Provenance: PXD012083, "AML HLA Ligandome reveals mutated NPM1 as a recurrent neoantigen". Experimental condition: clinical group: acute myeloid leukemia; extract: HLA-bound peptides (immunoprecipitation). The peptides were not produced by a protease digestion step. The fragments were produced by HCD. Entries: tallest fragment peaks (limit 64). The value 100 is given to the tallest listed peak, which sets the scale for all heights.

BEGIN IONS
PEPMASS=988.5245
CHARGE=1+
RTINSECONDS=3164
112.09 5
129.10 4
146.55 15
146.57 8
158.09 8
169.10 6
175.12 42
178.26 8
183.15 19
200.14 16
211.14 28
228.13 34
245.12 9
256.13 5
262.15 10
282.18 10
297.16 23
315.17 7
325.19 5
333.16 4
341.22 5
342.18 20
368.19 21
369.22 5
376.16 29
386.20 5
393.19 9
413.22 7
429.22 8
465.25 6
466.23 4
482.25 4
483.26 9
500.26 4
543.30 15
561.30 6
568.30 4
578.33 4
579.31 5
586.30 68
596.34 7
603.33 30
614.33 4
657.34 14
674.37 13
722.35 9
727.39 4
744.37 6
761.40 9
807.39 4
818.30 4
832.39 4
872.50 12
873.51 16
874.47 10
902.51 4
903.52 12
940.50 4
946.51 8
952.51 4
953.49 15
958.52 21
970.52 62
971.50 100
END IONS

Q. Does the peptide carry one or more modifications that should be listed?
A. No, none.

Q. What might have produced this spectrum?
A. NLSAPIMSR
Conf.: confident, 99%
Other possibilities: n/a

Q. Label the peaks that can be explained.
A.
112.09 immonium R-NH3
169.10 internal AP
175.12 y1
183.15 internal PI-CO
200.14 a2
211.14 internal PI
228.13 b2
256.13 internal SAP
262.15 y2
282.18 internal API
315.17 b3
342.18 internal PIM
368.19 b4-H2O
369.22 internal LSAP
386.20 b4
393.19 y3
413.22 internal APIM
429.22 internal PIMS
465.25 b5-H2O
466.23 b5-NH3
483.26 b5
578.33 b6-H2O
579.31 b6-NH3
586.30 y5-NH3
596.34 b6
603.33 y5
657.34 y6-NH3
674.37 y6
727.39 b7
744.37 y7-NH3
761.40 y7
970.52 parent-H2O
971.50 parent-NH3

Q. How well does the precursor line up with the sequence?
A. Referenced to the computed m/z of 988.5244, the error is +0.1 ppm.

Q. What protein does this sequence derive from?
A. DNA replication licensing factor MCM6 (MCM6, Q14566), residues 521 to 529.

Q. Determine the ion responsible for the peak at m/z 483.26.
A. The annotation at m/z 483.26 is b5, which stands for the first 5 residues (NLSAP), charge 1+.